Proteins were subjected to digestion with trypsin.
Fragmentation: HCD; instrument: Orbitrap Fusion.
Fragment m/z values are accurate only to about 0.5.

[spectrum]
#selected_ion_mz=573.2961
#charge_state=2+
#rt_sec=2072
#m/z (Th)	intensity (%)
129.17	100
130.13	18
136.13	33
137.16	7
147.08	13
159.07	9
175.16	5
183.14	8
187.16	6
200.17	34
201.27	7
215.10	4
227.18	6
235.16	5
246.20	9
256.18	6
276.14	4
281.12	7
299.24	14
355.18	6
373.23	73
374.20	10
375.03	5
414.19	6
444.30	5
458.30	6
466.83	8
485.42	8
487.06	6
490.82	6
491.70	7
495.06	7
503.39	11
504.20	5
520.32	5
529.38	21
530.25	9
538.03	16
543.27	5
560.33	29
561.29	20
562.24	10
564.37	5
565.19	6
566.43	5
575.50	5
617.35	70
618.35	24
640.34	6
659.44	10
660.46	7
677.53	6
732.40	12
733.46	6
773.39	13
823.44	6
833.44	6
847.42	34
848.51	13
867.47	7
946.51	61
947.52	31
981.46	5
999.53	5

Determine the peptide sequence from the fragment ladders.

At charge 2+, a precursor m/z of 573.2961 gives a neutral mass of 1144.578 Da.

Start at 19.018 (water plus a proton) and follow the y series from the C-terminus:
y1 147.08: +128.06 = K/Q
y2 276.14: +129.06 = E
y3 373.23: +97.09 = P
y4 520.32: +147.09 = F
y5 617.35: +97.03 = P
y6 732.40: +115.05 = D
y7 847.42: +115.02 = D
y8 946.51: +99.09 = V
Going from the last y ion to the whole peptide (MH+): 199.07 = tentatively A + K/Q, order unknown

b fragments, read from the N-terminus, starting with one proton (1.007):
b2 200.17: +199.16 = tentatively A + K/Q, order unknown
b3 299.24: +99.07 = V
b4 414.19: +114.95 = D
b5 529.38: +115.19 = D
b7 773.39: +244.01 = tentatively D + E, or F + P, or L/I + M, or M(+15.99) + P, order unknown
b9 999.53: +226.14 = tentatively E + P, or L/I + L/I, order unknown
Whole peptide (MH+, less water) minus the last b ion: 128.04 = K/Q

Partial sequence: [gap 199.16]VDDPFPE(K/Q).

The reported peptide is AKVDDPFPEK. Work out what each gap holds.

AK weighs 199.132, for the gap of 199.16.
The peptide's calculated mass is 1144.576 Da.

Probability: 0.99
Fragment ions: 129.17 (y1-H2O), 147.08 (y1), 183.14 (b2-NH3), 200.17 (b2), 276.14 (y2), 299.24 (b3), 355.18 (y3-H2O), 373.23 (y3), 374.20 (y3 13C), 414.19 (b4), 520.32 (y4), 529.38 (b5), 530.25 (b5 13C), 538.03 (y9²⁺), 564.37 (precursor-H2O²⁺), 617.35 (y5), 618.35 (y5 13C), 732.40 (y6), 733.46 (y6 13C), 773.39 (b7), 847.42 (y7), 848.51 (y7 13C), 946.51 (y8), 947.52 (y8 13C), 981.46 (b9-H2O), 999.53 (b9)